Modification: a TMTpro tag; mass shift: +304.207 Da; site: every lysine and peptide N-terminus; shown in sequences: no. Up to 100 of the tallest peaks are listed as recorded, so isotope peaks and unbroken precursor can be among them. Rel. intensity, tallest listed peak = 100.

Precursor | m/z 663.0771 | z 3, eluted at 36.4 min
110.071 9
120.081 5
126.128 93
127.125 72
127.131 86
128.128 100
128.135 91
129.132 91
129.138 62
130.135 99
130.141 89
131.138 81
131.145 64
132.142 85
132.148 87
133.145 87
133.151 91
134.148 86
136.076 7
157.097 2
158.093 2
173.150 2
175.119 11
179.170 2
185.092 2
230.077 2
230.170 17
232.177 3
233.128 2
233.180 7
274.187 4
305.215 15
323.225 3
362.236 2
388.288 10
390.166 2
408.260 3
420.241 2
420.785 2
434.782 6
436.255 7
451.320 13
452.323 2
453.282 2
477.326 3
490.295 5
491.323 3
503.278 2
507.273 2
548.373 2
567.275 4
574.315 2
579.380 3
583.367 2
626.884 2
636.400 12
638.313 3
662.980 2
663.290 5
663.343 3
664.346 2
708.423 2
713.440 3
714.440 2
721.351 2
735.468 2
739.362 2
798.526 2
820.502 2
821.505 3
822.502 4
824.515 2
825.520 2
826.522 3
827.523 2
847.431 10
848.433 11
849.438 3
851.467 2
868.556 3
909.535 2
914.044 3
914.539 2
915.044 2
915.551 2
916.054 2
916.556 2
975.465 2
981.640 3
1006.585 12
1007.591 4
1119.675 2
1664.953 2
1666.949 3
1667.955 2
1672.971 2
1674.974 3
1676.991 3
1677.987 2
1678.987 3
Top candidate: MKLPSSVGQK [very high]
Formula: C70[13C]21H158N16[15N]6O23S
Monoisotopic mass: 1986.2118 Da
Precursor mass error: -1.1 ppm
Matched intensity: 87%
Bond coverage: 9 of 9
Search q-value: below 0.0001
Organism: Homo sapiens
Neutral mass: 1986.209 Da
Annotated peaks: [(126.128, "reporter ion"), (127.125, "reporter ion"), (127.131, "reporter ion"), (128.128, "reporter ion"), (128.135, "reporter ion"), (129.132, "reporter ion"), (129.138, "reporter ion"), (130.135, "reporter ion"), (130.141, "reporter ion"), (131.138, "reporter ion"), (131.145, "reporter ion"), (132.142, "reporter ion"), (132.148, "reporter ion"), (133.145, "reporter ion"), (133.151, "reporter ion"), (134.148, "reporter ion"), (305.215, "intact tag"), (408.260, "a1"), (434.782, "b2²⁺"), (436.255, "b1"), (451.320, "y1"), (452.323, "y1 isotope"), (491.323, "b3²⁺"), (579.380, "y2"), (583.367, "b5²⁺"), (626.884, "b6²⁺"), (636.400, "y3"), (735.468, "y4"), (822.502, "y5"), (868.556, "b2"), (909.535, "y6"), (981.640, "b3"), (1006.585, "y7"), (1007.591, "y7 isotope"), (1119.675, "y8")]

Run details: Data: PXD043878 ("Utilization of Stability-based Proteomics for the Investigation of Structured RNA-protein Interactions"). Origin (species): Homo sapiens. Recorded for this sample: strain: LNCaP; material: nuclear lysate. Digest: trypsin. Measured on Orbitrap Exploris 480 (HCD).